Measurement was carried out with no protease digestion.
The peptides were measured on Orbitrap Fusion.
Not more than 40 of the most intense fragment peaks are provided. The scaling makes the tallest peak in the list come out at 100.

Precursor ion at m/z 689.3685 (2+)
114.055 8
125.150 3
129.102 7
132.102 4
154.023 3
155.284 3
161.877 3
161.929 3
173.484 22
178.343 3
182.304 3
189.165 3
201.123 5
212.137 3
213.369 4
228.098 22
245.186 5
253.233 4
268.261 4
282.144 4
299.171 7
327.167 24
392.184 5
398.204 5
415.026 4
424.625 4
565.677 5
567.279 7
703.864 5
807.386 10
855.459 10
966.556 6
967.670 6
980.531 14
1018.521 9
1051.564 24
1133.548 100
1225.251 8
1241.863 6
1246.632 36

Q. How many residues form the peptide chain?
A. 12 residues in total.

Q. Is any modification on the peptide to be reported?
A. Yes. Mods: acetylation on the N-terminus.

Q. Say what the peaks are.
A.
- 132.102: y(1)
- 245.186: y(2)
- 980.531: y(8)
- 1051.564: y(9)
- 114.055: b(1)
- 228.098: b(2)
- 327.167: b(3)
- 398.204: b(4)
- 855.459: b(8)
- 1018.521: b(9)
- 1133.548: b(10)
- 567.279: b(10) 2+
- 1246.632: b(11)
- 299.171: a(3)
- 392.184: int(LYD)

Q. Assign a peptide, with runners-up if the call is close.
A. [Acetyl]-ANVADTKLYDIL (confident)

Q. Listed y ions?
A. y1, y2, y8 and y9.